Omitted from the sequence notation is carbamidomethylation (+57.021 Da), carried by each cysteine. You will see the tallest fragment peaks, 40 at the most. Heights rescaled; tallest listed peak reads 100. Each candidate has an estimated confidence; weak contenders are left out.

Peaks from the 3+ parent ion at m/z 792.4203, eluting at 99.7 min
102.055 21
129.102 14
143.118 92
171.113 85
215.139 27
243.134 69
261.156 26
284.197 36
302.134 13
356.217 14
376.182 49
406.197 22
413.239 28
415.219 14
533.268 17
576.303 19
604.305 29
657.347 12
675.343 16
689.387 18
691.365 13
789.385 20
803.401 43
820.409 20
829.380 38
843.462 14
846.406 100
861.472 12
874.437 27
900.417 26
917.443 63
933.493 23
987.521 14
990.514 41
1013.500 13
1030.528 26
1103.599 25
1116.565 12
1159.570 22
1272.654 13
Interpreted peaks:
- y2 +NK, 261.156
- y3 +D, 376.182
- y4 +R[Deamidated], 533.268
- y5 +A, 604.305
- y6 +A, 675.343
- y7 +N, 789.385
- y8 +G, 846.406
- y9 +A, 917.443
- y10 +L, 1030.528
- y11 +E, 1159.570
- y12 +L, 1272.654
- b2 +AV, 171.113
- b3 +L, 284.197
- b4 +E, 413.239
- b5 +Y, 576.303
- b6 +L, 689.387
- b8 +TA, 861.472
- b9 +E, 990.514
- b10 +I, 1103.599
- y1-H2O, 129.102
- y8-NH3, 829.380
- y9-NH3, 900.417
- y10-NH3, 1013.500
- b8-H2O, 843.462
- a2, 143.118
- int LT, 215.139
- int LE, 243.134
- int TAE, 302.134
- int EIL, 356.217
- int LEY, 406.197
- int LTAE, 415.219
- E immonium, 102.055
Peptide call: AVLEYLTAEILELAGNAAR[Deamidated]DNK (99%)
PTMs: citrullination on R19 | Elemental formula: C104H171N27O36 | Theoretical neutral mass: 2374.2380 Da | Error: +0.4 ppm | Explained intensity: 86% | Cleavages seen: 18 of 21

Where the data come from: Sample species: Homo sapiens. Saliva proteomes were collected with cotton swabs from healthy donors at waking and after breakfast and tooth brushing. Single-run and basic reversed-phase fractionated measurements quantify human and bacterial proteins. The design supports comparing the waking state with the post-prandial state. Tandem mass spectra were obtained by HCD.